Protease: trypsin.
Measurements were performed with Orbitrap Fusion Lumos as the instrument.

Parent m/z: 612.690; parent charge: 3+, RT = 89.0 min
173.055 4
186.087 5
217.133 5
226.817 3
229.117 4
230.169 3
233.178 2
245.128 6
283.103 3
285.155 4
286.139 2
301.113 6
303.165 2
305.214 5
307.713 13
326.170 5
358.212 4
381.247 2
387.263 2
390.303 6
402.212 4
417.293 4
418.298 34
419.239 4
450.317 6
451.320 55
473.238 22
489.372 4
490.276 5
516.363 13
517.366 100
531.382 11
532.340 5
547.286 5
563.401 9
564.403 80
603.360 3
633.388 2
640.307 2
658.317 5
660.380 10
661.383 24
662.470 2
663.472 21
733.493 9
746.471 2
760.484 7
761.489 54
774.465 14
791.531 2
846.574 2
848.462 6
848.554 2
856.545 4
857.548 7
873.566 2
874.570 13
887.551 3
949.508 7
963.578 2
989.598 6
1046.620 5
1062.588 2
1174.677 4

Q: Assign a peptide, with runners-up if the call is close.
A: (tmtpro)-INELLTSTGLAPFR
Conf.: 99%
Close rivals: nothing close

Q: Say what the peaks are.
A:
419.24 y3
490.28 y4
603.36 y5
660.38 y6
848.46 y8
949.51 y9
1062.59 y10
418.30 b1
532.34 b2
661.38 b3
774.47 b4
887.55 b5
402.21 y3-NH3
390.30 a1
633.39 a3
746.47 a4
305.21 tag ion

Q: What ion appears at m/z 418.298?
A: m/z 418.298 represents b1, namely the first residue (I), charge 1+.

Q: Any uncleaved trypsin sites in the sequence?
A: The peptide contains none.